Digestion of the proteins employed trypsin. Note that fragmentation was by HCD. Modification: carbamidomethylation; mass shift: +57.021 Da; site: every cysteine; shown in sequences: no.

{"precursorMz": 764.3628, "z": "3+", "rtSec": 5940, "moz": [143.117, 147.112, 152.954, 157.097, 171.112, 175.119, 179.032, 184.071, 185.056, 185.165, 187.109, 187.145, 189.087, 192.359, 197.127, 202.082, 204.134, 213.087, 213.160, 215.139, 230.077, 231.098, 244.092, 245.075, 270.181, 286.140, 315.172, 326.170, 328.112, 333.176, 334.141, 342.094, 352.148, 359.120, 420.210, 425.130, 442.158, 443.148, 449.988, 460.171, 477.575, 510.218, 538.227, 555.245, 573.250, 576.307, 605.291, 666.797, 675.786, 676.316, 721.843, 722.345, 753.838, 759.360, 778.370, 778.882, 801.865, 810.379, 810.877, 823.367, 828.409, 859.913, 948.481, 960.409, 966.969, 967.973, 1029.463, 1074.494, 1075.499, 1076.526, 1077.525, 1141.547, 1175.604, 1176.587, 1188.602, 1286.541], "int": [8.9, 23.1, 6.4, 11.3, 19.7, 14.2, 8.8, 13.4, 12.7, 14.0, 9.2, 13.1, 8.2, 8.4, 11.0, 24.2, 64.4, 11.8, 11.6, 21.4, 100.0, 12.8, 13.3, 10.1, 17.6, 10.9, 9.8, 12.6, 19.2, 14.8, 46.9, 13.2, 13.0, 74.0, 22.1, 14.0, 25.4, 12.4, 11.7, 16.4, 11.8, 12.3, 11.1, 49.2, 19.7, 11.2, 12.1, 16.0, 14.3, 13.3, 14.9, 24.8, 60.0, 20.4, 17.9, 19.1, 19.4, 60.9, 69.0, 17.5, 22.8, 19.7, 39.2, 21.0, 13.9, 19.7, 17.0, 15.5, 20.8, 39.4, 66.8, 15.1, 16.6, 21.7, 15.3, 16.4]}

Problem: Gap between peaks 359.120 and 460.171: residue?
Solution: Gap: 101.051 | Match: threonine (T) | Residue mass: 101.048

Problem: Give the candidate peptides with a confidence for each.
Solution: NDETLVLGVEFNHM(ox)ANASEGK
Confidence in the match: fairly confident

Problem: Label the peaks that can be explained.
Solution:
int LG-CO 143.12
y(1) 147.11
int GV 157.10
int LG 171.11
int LV-CO 185.17
y(2)-NH3 187.11
int TL-CO 187.15
int TL-H2O 197.13
a(2) 202.08
y(2) 204.13
int ET-H2O 213.09
int LV 213.16
int TL 215.14
b(2) 230.08
int ET 231.10
int DE 245.08
int VLG 270.18
int GVE 286.14
y(3)-H2O 315.17
y(3) 333.18
b(3)-NH3 342.09
b(3) 359.12
y(4) 420.21
b(4)-H2O 442.16
b(4)-NH3 443.15
b(4) 460.17
b(5)-H2O 555.25
b(5) 573.25
y(6) 605.29
y(12)-H2O++ 666.80
y(12)++ 675.79
y(7) 676.32
y(14)++ 753.84
y(8)-CH4SO 759.36
y(15)-NH3++ 801.87
y(15)++ 810.38
y(15)++ M+1 810.88
y(8) 823.37
y(16)++ 859.91
y(9) 960.41
y(18)++ 966.97